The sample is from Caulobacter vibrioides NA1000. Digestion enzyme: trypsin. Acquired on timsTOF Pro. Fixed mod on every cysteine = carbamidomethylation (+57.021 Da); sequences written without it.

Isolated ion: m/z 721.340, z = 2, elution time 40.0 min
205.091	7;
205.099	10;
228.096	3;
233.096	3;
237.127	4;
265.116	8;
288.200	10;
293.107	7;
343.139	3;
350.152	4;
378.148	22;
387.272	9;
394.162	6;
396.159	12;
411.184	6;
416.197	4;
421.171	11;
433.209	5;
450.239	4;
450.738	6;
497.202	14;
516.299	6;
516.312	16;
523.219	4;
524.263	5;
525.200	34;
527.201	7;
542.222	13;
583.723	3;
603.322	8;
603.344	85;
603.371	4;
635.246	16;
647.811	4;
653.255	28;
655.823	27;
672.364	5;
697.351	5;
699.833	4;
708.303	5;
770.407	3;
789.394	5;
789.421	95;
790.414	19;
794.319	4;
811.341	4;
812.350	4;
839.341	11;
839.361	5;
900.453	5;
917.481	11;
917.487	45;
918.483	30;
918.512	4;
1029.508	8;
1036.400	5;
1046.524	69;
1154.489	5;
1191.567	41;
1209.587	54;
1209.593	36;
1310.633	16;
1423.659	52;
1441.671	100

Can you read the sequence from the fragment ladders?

Precursor m/z = 721.340, charge = 2+, neutral mass = 1440.665 Da.

We read the y series from the C-terminus, starting from water plus a proton (19.018):
y2 288.200: +269.182 = a gap, perhaps L/I + R
y3 387.272: +99.072 = V
y4 516.312: +129.040 = E
y5 603.344: +87.032 = S
y6 789.421: +186.077 = W
y7 917.487: +128.066 = Q
y8 1046.524: +129.037 = E
y9 1209.593: +163.069 = Y
y10 1310.633: +101.040 = T
Whole peptide (MH+) minus the last y ion: 131.04 = M

b ions: N-terminus first, starting mass one proton (1.007):
b2 233.096: +232.089 = a gap, perhaps M + T
b3 396.159: +163.063 = Y
b4 525.200: +129.041 = E
b5 653.255: +128.055 = Q
b6 839.341: +186.086 = W
b(n) 1154.489: +315.148 = residues left unassigned
Last b -> MH+ - H2O (whole peptide): 269.17 = a gap, perhaps L/I + R

Partial sequence: MTYEQWSEV<gap 269.182>.

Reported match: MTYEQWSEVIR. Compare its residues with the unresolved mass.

269.182 = IR (calculated 269.185)
Whole peptide: calculated 1440.671 Da, measured 1440.665.

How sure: near certain, 99%
Peak labels: y2 288.200, y3 387.272, y4 516.312, y5 603.344, y6 789.421, y7 917.487, y8 1046.524, y9 1209.593, y10 1310.633, y10(2+) 655.823, b2 233.096, b3 396.159, b4 525.200, b5 653.255, b6 839.341, b9 1154.489, y7-NH3 900.453, y7-H2O(2+) 450.239, y7-NH3(2+) 450.738, y8-NH3 1029.508, y9-H2O 1191.567, b3-H2O 378.148, b5-H2O 635.246, a2 205.099, a6 811.341, parent 1441.671, internal TY 265.116, internal TYE 394.162, internal YEQ 421.171, y7 M+1 918.483